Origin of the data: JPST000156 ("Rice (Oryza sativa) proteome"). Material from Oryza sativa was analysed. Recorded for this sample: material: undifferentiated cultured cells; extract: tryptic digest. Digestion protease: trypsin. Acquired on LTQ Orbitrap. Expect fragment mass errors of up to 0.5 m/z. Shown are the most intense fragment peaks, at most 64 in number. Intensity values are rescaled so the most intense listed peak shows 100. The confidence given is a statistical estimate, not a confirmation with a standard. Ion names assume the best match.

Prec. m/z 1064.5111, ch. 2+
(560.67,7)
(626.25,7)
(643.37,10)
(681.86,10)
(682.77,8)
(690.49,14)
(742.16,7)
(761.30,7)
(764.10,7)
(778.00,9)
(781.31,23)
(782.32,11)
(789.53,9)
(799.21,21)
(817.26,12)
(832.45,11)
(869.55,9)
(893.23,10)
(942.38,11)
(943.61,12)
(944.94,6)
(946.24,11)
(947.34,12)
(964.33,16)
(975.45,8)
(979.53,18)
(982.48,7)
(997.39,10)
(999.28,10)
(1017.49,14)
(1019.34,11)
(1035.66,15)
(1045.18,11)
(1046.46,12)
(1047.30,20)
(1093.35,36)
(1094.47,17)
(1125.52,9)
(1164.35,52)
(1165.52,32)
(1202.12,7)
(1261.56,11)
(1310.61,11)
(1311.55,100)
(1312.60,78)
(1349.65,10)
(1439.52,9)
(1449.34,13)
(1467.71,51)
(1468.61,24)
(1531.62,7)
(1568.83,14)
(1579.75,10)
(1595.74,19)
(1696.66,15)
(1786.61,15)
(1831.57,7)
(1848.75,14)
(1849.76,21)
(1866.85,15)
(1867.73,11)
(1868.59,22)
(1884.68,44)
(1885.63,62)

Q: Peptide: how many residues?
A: 20 residues in total.

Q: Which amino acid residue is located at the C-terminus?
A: Lysine, K.

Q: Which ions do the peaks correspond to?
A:
* 643.37 = b6-H2O
* 690.49 = y6
* 761.30 = y7
* 799.21 = b8-H2O
* 817.26 = b8
* 832.45 = y8
* 946.24 = b9-H2O
* 947.34 = b9-NH3
* 964.33 = b9
* 979.53 = y9
* 1017.49 = b10-H2O
* 1093.35 = y10
* 1094.47 = y10 isotope
* 1164.35 = y11
* 1165.52 = y11 isotope
* 1311.55 = y12
* 1312.60 = y12 isotope
* 1349.65 = b13-H2O
* 1467.71 = y14
* 1468.61 = y14 isotope
* 1595.74 = y15
* 1696.66 = y16
* 1866.85 = b18-H2O
* 1884.68 = b18
* 1885.63 = b18 isotope

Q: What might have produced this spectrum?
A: STGWTQGVFANFAAESMVPK
ID confidence: 0.99

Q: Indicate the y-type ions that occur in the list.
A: y6, y7, y8, y9, y10, y11, y12, y14, y15 and y16.

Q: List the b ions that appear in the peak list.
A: b8, b9 and b18.

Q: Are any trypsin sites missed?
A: None present.

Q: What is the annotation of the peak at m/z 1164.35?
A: m/z 1164.35, ion y11, the last 11 residues (ANFAAESMVPK), charge 1+.